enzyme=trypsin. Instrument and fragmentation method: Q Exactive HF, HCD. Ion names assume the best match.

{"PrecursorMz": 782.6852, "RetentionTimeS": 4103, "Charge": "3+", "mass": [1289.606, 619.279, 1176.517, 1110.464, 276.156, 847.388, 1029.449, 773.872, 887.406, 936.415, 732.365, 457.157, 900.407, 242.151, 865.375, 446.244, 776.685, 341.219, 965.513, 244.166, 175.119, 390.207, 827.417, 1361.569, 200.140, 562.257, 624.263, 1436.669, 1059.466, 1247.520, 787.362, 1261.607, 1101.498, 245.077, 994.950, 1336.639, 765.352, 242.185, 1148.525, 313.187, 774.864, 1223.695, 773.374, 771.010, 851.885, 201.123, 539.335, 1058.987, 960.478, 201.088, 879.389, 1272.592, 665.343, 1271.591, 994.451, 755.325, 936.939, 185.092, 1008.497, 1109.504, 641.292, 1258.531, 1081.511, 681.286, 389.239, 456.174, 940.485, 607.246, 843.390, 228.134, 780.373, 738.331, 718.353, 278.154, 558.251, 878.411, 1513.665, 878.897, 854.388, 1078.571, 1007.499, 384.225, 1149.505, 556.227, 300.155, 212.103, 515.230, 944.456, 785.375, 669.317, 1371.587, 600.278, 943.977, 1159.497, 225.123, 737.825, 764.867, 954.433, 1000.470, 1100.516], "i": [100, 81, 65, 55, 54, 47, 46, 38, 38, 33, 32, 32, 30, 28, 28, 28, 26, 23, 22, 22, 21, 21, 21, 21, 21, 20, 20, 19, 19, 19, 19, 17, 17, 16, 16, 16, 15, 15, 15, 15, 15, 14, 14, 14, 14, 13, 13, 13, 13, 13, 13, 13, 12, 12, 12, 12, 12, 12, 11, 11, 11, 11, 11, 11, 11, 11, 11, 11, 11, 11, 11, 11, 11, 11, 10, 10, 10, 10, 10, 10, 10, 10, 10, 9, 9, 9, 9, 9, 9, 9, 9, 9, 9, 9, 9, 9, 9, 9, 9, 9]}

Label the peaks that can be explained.
* 175.12 = y1 +R
* 865.38 = y7
* 936.42 = y8 +A
* 1110.46 = y9 +C[Propionamide]
* 1247.52 = y10 +H
* 624.26 = y10++
* 1361.57 = y11 +N
* 681.29 = y11++
* 737.83 = y12++ +L
* 787.36 = y13++ +V
* 851.89 = y14++ +E
* 887.41 = y15++ +A
* 936.94 = y16++ +V
* 994.45 = y17++ +D
* 1058.99 = y18++ +E
* 1109.50 = y19++ +T
* 878.41 = y15-H2O++
* 878.90 = y15-NH3++
* 212.10 = b2-H2O
* 456.17 = b4-H2O
* 457.16 = b4-NH3
* 556.23 = b5-NH3
* 755.33 = b7-H2O
* 854.39 = b8-H2O
* 1081.51 = b10-H2O
* 776.69 = precursor-H2O+++
* 300.16 = internal-VAE
* 738.33 = y12++ isotope
* 994.95 = y17++ isotope

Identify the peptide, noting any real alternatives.
1. QTEDVAEVLNHC[Propionamide]ASSNWSER (very likely)

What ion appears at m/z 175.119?
m/z 175.119 is assigned as y1, that is, the last residue (R), charge 1+.

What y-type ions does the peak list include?
y1, y7, y8, y9, y10, y11, y12, y13, y14, y15, y16, y17, y18 and y19.